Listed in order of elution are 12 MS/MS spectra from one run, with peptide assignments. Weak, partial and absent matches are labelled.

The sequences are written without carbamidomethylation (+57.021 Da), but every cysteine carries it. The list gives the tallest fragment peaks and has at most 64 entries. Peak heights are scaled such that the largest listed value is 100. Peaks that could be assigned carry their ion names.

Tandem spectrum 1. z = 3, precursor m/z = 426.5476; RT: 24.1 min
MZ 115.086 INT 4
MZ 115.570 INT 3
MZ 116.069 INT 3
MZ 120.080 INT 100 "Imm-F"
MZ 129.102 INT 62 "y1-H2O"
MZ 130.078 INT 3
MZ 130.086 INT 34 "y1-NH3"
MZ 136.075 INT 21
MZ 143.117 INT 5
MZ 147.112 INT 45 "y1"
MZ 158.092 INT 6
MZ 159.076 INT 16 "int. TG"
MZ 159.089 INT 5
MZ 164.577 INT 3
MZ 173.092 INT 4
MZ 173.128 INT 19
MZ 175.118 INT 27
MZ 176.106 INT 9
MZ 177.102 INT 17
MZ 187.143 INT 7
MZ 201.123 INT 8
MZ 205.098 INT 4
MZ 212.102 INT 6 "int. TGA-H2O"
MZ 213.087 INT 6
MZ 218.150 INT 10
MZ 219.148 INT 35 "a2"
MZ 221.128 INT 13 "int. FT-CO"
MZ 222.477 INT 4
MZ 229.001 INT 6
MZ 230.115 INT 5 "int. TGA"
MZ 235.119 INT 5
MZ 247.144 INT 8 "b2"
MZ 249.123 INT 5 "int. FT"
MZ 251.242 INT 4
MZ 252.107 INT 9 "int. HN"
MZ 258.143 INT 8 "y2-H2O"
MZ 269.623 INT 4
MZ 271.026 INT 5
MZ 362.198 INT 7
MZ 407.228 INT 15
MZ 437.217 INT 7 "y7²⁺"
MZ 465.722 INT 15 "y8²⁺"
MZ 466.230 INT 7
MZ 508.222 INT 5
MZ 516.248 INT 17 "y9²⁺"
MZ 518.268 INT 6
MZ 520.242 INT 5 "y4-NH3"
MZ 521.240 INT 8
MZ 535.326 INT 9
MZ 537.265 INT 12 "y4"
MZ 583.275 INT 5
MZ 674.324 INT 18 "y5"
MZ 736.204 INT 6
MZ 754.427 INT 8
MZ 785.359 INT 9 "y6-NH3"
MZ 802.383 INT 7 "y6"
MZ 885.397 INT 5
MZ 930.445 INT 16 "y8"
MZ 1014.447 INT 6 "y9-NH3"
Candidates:
- VFTGAQHNFEK: almost certain

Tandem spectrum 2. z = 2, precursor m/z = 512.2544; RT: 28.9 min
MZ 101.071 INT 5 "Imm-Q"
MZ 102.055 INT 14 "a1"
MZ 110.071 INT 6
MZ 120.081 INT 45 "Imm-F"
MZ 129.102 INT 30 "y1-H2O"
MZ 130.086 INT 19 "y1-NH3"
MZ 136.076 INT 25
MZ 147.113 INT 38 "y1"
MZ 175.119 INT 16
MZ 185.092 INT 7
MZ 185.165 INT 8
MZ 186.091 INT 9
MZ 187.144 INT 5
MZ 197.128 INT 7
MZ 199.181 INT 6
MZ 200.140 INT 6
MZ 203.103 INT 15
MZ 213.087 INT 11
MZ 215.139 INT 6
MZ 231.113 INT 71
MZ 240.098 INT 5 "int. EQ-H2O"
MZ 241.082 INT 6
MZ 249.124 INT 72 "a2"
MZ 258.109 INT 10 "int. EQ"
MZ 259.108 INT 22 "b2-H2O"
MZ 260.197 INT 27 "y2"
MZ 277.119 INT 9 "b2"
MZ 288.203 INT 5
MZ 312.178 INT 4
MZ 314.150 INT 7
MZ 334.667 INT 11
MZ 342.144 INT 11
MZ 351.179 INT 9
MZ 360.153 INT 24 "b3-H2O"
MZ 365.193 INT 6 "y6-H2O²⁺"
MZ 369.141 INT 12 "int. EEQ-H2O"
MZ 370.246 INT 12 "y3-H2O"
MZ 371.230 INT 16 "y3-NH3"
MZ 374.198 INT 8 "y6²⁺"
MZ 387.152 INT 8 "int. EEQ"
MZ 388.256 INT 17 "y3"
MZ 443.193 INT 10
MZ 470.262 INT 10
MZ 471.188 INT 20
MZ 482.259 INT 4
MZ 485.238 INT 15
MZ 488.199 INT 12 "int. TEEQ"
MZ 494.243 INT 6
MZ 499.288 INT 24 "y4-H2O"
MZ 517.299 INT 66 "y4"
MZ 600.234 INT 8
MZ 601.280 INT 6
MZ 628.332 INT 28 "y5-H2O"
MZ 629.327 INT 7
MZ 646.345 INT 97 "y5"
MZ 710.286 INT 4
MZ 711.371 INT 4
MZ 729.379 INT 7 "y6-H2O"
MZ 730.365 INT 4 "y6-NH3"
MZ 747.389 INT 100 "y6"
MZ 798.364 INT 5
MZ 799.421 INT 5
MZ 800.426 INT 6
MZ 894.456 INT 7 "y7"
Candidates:
- EFTEEQLK: almost certain

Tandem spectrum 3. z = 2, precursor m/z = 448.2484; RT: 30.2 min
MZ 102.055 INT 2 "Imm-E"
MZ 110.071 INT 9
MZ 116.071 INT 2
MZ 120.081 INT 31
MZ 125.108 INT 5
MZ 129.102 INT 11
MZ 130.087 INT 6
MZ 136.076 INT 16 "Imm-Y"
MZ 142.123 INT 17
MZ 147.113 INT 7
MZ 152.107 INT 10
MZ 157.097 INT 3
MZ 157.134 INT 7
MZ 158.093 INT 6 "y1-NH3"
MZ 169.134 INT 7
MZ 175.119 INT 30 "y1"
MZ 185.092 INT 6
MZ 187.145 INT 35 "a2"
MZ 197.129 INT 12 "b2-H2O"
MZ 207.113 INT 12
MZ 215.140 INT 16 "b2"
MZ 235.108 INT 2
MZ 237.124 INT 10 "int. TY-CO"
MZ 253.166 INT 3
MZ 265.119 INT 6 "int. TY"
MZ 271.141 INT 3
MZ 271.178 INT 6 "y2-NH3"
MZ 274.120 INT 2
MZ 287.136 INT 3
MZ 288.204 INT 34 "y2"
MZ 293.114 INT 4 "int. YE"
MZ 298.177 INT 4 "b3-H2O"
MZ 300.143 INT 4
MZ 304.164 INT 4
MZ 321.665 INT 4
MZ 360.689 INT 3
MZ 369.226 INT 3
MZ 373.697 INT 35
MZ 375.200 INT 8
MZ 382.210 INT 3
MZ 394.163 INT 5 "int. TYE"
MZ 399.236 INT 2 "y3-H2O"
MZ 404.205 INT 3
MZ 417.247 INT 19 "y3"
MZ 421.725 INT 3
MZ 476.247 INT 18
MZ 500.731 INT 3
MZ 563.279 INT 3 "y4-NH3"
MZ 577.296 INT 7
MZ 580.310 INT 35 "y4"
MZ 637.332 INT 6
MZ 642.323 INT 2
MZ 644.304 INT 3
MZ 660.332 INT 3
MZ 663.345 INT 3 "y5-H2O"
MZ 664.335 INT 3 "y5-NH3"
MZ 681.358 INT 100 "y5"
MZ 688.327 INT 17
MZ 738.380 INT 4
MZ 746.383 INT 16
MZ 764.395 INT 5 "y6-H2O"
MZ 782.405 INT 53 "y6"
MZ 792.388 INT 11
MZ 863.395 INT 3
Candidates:
- LTTYELR: almost certain

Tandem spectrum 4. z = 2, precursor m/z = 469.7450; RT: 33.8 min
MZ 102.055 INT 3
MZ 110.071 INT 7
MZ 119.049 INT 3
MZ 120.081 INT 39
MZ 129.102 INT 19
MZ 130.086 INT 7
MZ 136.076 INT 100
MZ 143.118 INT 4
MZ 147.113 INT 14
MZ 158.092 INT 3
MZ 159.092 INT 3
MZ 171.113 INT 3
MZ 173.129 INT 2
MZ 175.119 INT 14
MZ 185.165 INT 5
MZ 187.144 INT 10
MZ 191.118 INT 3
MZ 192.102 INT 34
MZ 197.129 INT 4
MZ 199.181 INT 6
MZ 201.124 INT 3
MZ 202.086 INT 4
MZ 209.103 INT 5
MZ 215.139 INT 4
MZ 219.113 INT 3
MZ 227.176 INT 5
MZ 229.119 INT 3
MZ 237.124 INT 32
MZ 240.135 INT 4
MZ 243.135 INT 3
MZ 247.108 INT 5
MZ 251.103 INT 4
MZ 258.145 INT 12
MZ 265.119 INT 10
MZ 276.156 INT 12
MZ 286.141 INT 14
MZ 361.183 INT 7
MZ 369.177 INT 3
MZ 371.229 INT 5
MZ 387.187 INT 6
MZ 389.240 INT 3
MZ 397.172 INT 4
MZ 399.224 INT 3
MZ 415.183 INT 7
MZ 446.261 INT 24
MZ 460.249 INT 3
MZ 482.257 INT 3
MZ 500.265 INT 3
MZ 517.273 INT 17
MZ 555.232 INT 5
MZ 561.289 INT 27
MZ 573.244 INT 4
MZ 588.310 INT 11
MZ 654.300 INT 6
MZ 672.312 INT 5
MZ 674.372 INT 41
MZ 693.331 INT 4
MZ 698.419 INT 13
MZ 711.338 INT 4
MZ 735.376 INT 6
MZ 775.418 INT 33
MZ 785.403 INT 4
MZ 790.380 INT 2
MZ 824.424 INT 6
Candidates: none found

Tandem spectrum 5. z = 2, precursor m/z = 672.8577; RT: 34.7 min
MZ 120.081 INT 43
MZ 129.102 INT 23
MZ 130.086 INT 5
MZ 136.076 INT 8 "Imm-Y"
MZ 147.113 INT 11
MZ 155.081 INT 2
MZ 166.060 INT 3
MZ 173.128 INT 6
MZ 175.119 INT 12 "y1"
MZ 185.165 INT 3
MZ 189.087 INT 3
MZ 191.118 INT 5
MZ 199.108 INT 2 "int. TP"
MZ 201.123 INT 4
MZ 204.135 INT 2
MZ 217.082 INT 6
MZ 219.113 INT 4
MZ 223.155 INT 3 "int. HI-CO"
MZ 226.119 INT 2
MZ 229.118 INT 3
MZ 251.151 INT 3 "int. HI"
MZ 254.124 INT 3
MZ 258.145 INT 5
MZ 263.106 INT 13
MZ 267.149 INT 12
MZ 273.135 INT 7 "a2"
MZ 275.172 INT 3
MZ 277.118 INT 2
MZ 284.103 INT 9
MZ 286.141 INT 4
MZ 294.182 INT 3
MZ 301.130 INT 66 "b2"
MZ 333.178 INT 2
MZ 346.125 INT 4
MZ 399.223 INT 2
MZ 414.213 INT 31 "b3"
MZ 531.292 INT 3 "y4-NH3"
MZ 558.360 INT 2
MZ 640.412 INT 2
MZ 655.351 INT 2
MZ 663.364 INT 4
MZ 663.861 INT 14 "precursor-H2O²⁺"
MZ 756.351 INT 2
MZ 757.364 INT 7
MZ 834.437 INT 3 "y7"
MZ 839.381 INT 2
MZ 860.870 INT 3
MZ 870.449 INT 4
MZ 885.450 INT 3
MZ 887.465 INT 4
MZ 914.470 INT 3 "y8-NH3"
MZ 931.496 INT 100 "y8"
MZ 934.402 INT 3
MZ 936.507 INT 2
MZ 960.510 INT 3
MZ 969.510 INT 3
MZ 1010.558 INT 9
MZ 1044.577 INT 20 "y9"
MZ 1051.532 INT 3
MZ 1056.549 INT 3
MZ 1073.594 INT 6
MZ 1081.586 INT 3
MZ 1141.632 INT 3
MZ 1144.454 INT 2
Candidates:
- YHIPANTPYIR: more likely than not

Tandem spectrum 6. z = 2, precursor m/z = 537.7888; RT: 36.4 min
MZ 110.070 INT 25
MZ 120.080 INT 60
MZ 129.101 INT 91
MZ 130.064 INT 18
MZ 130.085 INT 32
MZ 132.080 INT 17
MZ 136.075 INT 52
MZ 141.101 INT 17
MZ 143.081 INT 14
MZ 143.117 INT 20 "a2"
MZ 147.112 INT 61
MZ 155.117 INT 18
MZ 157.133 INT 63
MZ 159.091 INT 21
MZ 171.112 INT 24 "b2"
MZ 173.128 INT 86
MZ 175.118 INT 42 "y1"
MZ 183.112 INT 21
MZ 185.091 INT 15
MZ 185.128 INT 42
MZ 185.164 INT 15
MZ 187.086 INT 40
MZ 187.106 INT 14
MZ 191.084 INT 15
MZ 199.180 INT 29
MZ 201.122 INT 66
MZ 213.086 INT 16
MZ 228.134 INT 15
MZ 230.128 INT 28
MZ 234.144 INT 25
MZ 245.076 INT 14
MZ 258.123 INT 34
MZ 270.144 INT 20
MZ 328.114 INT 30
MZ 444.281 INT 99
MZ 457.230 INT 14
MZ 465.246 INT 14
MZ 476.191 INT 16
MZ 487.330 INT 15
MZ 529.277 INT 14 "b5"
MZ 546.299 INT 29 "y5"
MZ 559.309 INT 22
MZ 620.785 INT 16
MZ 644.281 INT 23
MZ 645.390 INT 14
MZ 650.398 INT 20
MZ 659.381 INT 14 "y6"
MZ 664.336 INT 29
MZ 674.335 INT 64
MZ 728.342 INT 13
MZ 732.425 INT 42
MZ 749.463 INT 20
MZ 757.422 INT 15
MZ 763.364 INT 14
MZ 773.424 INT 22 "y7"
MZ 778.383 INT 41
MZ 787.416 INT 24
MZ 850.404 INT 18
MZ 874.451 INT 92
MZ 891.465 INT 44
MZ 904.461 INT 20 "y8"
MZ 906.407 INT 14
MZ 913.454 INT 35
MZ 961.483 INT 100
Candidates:
- VAMNILNSGR: more likely than not

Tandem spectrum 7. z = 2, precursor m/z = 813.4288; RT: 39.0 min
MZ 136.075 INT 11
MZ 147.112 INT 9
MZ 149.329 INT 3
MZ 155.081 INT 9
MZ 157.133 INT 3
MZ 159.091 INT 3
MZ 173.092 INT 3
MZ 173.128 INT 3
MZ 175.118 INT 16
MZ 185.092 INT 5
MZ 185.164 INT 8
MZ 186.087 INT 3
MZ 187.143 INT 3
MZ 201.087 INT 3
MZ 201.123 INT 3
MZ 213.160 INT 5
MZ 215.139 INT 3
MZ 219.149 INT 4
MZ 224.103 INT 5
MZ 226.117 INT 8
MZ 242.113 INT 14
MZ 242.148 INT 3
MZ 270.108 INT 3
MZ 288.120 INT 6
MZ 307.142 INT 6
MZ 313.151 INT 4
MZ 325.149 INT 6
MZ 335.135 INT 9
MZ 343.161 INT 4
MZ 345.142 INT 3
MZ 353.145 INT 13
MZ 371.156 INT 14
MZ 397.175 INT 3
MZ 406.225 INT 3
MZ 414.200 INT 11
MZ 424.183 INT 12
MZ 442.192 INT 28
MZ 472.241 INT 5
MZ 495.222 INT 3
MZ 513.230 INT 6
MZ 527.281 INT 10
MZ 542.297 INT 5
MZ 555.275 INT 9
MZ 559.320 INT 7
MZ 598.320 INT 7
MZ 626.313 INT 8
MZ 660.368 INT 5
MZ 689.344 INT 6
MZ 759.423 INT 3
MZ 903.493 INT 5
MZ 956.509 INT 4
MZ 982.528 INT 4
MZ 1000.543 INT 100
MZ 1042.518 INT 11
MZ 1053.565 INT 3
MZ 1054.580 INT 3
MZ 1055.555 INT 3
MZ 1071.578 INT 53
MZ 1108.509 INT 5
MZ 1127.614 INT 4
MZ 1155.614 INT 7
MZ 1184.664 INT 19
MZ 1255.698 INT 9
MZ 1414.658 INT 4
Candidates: unassigned

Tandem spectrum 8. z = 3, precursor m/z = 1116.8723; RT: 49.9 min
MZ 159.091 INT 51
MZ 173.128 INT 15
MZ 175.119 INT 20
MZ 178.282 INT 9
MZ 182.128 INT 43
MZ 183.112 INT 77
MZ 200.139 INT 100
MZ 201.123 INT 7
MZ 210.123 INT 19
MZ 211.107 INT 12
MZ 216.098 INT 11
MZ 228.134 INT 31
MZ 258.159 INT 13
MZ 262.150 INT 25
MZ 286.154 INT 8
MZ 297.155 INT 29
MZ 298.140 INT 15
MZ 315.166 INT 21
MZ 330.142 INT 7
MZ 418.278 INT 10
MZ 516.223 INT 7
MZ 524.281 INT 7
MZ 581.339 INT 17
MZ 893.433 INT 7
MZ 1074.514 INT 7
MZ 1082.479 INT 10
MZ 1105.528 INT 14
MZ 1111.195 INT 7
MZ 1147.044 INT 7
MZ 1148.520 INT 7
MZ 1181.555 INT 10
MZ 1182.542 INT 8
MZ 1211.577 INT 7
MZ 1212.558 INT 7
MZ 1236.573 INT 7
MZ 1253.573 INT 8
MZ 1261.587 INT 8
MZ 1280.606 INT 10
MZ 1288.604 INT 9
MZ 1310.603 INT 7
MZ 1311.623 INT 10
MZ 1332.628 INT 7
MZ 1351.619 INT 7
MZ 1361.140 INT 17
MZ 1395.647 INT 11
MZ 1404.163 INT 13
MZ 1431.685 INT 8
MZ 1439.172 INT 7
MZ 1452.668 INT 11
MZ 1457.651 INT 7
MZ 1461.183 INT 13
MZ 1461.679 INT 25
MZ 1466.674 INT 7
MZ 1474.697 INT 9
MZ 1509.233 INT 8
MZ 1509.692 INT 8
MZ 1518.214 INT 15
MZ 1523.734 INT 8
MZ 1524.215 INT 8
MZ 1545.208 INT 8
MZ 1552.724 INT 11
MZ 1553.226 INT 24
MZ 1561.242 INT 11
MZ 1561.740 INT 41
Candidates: not identified

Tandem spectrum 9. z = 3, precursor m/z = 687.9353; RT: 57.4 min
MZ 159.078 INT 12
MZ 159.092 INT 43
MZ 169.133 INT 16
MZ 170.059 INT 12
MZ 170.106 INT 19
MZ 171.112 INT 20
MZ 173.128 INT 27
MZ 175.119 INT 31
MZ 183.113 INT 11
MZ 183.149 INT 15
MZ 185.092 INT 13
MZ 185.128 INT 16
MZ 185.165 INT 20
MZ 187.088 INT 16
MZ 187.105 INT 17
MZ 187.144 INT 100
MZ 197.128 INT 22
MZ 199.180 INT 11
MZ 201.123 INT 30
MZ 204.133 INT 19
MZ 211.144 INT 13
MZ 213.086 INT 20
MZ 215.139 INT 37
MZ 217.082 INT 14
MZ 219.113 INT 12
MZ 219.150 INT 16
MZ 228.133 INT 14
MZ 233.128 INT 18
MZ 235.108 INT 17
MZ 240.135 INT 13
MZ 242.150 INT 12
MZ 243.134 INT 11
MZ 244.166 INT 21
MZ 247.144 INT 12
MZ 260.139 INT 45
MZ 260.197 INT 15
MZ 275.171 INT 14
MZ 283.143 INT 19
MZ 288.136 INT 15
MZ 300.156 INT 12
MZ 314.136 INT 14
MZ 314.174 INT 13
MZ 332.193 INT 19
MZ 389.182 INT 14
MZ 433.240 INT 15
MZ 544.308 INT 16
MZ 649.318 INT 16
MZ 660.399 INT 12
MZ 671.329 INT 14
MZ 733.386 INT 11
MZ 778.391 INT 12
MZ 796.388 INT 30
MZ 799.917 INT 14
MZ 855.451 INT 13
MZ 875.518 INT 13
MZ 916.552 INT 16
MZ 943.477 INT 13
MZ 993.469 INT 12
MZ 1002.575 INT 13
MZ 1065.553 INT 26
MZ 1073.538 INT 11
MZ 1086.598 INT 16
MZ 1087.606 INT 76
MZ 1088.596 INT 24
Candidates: not identified

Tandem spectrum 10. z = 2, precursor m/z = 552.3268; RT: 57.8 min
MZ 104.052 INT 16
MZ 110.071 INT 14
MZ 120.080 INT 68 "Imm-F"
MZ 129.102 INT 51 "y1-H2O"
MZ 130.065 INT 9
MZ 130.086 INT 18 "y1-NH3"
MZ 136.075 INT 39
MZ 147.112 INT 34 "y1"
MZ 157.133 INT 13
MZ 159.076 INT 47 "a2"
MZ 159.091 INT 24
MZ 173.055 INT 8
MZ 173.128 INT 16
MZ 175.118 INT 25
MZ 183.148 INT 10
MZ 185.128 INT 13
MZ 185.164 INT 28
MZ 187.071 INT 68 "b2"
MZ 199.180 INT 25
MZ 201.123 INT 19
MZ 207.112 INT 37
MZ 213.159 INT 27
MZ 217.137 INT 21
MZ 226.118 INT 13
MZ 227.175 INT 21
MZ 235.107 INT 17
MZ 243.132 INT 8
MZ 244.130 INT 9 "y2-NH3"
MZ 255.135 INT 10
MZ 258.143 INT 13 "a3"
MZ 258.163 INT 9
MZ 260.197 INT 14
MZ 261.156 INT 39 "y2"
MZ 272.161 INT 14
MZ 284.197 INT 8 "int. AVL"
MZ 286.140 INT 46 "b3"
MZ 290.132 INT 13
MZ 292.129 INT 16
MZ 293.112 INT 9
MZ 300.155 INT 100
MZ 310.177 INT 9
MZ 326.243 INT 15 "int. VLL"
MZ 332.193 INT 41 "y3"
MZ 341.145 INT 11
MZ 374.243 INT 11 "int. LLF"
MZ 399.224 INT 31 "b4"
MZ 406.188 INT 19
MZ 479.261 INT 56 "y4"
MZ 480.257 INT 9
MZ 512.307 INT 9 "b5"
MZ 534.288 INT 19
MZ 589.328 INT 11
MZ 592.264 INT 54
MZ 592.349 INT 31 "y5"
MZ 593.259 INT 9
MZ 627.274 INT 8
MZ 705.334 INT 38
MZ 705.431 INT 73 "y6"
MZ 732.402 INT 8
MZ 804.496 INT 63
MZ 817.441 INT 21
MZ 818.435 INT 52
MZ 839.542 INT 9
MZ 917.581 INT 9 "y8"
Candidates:
- DAVLLLFANK: almost certain

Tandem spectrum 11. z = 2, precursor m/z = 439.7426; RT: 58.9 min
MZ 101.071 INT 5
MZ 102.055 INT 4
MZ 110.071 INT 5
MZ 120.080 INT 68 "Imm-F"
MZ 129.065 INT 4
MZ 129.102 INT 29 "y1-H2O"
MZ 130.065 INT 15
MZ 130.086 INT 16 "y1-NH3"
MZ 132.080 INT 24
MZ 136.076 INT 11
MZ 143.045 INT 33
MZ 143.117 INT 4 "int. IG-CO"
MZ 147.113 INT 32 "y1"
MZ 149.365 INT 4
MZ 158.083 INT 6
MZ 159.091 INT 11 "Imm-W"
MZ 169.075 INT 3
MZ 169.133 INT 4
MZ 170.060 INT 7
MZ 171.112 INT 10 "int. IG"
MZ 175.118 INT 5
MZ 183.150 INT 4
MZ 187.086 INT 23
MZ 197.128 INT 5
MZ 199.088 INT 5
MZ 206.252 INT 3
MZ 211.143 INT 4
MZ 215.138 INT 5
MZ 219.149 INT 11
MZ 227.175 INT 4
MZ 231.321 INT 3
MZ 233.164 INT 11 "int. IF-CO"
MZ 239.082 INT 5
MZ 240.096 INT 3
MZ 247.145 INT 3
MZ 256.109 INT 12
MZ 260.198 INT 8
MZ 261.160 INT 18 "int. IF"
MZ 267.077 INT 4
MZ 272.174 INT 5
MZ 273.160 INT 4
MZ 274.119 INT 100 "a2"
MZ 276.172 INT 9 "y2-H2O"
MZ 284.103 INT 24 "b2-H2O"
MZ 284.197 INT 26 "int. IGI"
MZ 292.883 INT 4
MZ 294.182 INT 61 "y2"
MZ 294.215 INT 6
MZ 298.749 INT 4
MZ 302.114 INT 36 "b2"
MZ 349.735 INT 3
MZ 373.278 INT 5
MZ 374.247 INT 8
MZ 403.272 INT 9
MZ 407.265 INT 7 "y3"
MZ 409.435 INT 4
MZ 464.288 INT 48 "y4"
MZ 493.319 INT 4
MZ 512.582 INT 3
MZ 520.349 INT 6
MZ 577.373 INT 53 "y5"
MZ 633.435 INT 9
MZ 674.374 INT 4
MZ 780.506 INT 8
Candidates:
- DWIGIFK: highly likely

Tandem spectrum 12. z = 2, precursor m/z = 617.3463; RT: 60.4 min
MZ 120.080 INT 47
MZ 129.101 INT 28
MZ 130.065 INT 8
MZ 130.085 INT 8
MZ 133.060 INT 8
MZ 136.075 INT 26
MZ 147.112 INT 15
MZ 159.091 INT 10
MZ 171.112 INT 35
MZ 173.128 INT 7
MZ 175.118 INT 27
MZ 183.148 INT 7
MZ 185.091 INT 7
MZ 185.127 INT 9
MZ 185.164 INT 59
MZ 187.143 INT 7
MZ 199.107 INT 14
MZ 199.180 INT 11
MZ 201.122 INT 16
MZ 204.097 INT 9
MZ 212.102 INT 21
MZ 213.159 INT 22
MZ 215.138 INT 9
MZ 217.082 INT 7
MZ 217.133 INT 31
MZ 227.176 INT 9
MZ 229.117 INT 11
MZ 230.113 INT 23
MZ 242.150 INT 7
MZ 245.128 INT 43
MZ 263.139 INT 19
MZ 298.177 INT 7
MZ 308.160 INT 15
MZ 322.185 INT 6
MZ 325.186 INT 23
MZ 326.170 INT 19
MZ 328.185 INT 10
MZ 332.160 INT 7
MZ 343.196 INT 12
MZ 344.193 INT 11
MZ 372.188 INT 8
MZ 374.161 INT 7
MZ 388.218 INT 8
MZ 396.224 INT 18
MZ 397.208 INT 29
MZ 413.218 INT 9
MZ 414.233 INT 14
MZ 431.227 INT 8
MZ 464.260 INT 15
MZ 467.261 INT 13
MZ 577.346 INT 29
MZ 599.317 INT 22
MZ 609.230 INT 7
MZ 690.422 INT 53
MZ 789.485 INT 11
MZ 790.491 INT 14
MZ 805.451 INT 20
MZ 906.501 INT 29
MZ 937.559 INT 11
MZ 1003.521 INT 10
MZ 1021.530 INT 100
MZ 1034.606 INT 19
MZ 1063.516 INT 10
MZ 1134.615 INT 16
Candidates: no peptide assigned

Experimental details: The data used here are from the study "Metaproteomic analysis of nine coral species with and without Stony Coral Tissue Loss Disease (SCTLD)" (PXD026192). Recorded for this sample: organism: Meandrina meandrites; material: coral nubbin (tissue with skeleton). Digest: trypsin. Acquisition instrument: Orbitrap Fusion Lumos.